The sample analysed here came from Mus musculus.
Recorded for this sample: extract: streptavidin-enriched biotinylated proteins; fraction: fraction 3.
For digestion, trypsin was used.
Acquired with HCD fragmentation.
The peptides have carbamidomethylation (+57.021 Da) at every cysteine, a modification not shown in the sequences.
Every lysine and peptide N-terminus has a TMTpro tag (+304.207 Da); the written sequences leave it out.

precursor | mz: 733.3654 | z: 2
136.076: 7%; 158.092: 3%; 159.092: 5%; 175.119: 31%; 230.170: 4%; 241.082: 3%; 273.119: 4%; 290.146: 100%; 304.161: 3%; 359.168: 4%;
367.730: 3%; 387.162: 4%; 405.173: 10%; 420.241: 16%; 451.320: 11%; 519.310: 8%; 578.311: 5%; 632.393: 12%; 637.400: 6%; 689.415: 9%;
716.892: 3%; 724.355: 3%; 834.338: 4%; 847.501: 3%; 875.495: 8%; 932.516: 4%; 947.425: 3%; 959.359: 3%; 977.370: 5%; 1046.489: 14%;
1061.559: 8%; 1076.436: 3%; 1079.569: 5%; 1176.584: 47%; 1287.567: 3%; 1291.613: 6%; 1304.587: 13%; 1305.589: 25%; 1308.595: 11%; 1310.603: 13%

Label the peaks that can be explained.
175.12  y1 +R
290.15  y2 +D
405.17  y3 +N(+0.98)
834.34  y7
947.43  y8 +L
1046.49  y9 +V
420.24  b1 +D
519.31  b2 +V
632.39  b3 +L
689.42  b4 +G
875.50  b5 +W
932.52  b6 +G
1061.56  b7 +E
1176.58  b8 +N(+0.98)
1291.61  b9 +D
158.09  y1-NH3
273.12  y2-NH3
387.16  y3-H2O
847.50  a5
724.36  precursor-H2O²⁺
159.09  W immonium

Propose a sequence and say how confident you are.
DVLGWGEN(+0.98)DR
Confidence in the match: high

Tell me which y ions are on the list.
y1, y2, y3, y7, y8 and y9.

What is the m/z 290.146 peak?
Peak m/z 290.146 -> y2: the last 2 residues (DR), charge 1+.

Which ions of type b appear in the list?
b1, b2, b3, b4, b5, b6, b7, b8 and b9.

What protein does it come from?
Serine/threonine-protein phosphatase PP1-gamma catalytic subunit (Ppp1cc, P63087), residues 212 to 221.